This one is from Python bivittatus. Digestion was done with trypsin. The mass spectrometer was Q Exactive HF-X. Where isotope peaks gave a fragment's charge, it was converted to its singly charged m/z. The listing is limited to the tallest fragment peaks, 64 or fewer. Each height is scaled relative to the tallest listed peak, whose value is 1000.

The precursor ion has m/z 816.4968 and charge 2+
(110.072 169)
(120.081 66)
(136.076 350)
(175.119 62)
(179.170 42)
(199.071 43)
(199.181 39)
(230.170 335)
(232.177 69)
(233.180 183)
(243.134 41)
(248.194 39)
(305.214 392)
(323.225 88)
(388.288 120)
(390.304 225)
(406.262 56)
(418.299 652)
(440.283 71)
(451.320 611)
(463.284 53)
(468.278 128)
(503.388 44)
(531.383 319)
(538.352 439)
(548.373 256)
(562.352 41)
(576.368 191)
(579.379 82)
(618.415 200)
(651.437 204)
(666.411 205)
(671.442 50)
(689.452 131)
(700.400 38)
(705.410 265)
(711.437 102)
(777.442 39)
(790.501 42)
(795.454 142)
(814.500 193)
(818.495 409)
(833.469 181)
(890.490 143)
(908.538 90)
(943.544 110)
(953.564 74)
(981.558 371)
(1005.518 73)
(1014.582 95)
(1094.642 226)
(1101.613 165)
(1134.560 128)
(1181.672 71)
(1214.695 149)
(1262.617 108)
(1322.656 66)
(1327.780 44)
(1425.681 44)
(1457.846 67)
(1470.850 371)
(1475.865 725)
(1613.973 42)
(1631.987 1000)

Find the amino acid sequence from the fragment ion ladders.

The 2+ precursor at m/z 816.4968 corresponds to a neutral mass of 1630.979 Da.

y ladder, read from the C-terminal end, beginning with water plus a proton (19.018):
y1 451.320: +432.302 = K(+304.21)
y2 538.352: +87.032 = S
y3 651.437: +113.085 = L/I
y4 814.500: +163.063 = Y
y5 943.544: +129.044 = E
y6 1014.582: +71.038 = A
y7 1101.613: +87.031 = S
y8 1214.695: +113.082 = L/I
Spacing between the final y ion and MH+: 417.29 = L/I with the terminal +304.21

Starting from a proton (1.007), the b series reads from the N-terminus:
b1 418.299: +417.292 = L/I with the terminal +304.21
b2 531.383: +113.084 = L/I
b3 618.415: +87.032 = S
b4 689.452: +71.037 = A
b5 818.495: +129.043 = E
b6 981.558: +163.063 = Y
b7 1094.642: +113.084 = L/I
b8 1181.672: +87.030 = S
Taking water and the last b ion from MH+ leaves 432.30 = K(+304.21)

This spectrum was matched to (+304.21)-LLSAEYISK(+304.21), which has a computed mass of 1630.979 Da. The ladders do not distinguish L from I.

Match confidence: 0.99
Ion assignments:
precursor 1631.987
b1 418.299
y1 451.320
y2 538.352
b5 818.495
tag ion 305.214
b6 981.558
imm. Y 136.076
b2 531.383
b7 1094.642
a1 390.304
y3 651.437
b3 618.415
y4 814.500
y7 1101.613
y8 1214.695
b4 689.452
y5 943.544
y6 1014.582
a6 953.564
b8 1181.672
b4-H2O 671.442
a2 503.388
a5 790.501